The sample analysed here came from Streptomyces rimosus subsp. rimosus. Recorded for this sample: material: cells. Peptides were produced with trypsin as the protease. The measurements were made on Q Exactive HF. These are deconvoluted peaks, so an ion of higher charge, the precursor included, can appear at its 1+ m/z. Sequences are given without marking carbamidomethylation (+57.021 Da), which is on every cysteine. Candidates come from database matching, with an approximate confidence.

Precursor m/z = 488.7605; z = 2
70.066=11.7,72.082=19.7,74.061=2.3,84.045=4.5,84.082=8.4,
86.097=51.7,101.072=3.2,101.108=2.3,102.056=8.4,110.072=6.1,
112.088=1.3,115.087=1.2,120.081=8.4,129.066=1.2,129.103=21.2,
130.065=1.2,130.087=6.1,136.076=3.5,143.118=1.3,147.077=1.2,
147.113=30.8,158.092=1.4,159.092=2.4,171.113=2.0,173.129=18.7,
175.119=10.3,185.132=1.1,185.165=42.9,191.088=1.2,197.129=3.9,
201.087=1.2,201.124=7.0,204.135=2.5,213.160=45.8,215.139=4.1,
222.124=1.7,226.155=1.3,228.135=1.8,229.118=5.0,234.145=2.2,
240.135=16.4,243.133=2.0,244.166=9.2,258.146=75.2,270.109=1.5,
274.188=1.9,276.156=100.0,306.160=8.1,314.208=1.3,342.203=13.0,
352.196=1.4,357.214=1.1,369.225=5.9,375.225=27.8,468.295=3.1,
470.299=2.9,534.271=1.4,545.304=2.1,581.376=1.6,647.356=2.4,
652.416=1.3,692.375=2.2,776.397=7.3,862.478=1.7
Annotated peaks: 175.119 [y1+ +R], 306.160 [y2+ +M], 534.271 [y4+ +LD], 647.356 [y5+ +L], 776.397 [y6+ +E], 201.124 [b2+ +TV], 158.092 [y1-NH3+], 74.061 [a1+], 173.129 [a2+], 342.203 [internal VEL], 72.082 [imm. V], 84.045 [imm. E-H2O], 86.097 [imm. L/I], 102.056 [imm. E], 112.088 [imm. R-NH3]
Shortlist:
1) TVELLDMR (confidence 0.98)
Molecular formula: C41H73N11O14S
Calculated monoisotopic mass: 975.5059 Da
Share of listed intensity explained: 25%
Backbone bonds with an ion: 5 of 7
Taxon: Streptomyces rimosus
Neutral mass: 975.506 Da